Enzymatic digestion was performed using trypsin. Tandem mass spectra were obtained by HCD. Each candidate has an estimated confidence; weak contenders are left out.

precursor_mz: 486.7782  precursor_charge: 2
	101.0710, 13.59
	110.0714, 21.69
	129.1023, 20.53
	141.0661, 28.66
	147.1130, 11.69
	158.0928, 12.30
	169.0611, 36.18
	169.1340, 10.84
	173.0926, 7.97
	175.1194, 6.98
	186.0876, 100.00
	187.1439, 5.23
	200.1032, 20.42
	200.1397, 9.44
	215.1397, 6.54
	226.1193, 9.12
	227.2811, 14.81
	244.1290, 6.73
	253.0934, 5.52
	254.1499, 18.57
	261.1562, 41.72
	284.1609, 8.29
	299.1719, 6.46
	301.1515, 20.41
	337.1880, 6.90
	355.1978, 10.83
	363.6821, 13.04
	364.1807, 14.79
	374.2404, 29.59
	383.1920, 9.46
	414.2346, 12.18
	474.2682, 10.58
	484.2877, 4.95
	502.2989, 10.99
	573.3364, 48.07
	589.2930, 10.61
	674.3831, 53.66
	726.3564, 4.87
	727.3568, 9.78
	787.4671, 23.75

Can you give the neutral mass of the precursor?
With 1.00728 as the proton mass, (m/z − 1.00728) × 2 = 971.542 Da.

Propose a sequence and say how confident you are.
ANLTAQINK - 0.99

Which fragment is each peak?
186.0876 (b(2)), 674.3831 (y(6)), 573.3364 (y(5)), 261.1562 (y(2)), 169.0611 (b(2)-NH3), 374.2404 (y(3)), 787.4671 (y(7)), 129.1023 (y(1)-H2O), 200.1032 (int AQ), 301.1515 (int TAQ), 101.0710 (imm(Q)), 158.0928 (a(2)), 414.2346 (int LTAQ), 147.1130 (y(1)), 502.2989 (y(4)), 383.1920 (b(4)-NH3), 173.0926 (int TA), 244.1290 (y(2)-NH3), 215.1397 (int LT), 299.1719 (b(3)), 187.1439 (int LT-CO), 484.2877 (y(4)-H2O)

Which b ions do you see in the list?
b2 and b3.

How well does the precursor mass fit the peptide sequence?
Since the calculated m/z is 486.7773, the error works out to +1.9 ppm.

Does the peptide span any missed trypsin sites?
Missed sites: 0.